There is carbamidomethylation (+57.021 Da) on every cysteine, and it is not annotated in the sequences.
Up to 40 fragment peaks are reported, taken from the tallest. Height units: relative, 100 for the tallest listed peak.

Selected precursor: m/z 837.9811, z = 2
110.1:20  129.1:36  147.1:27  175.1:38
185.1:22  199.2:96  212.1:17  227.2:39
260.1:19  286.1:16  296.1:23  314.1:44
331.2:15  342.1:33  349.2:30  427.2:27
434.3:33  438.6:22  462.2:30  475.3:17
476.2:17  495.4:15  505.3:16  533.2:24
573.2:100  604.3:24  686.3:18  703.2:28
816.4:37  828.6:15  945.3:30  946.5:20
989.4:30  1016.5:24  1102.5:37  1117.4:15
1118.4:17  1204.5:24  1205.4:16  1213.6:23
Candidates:
1. (+26.02)-KGHIAGATNLLPSEIK, probability 0.45
Measured neutral mass: 1673.948 Da
Peak labels: 573.2 (y5) | 1102.5 (b11) | 129.1 (y1-H2O) | 434.3 (a4) | 349.2 (b3) | 989.4 (b10) | 462.2 (b4) | 147.1 (y1) | 533.2 (b5) | 1213.6 (y12) | 110.1 (H immonium) | 260.1 (y2) | 686.3 (y6) | 212.1 (b2) | 505.3 (a5) | 495.4 (b10++) | 331.2 (b3-H2O)

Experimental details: Sampled organism(s): Salmonella phage SPN3US. Recorded for this sample: material: cells; medium: M9CA medium with glucose. The proteins underwent trypsin digestion. Instrument | Orbitrap Fusion Lumos. Fragment masses are of low resolution, good to about 0.5 m/z.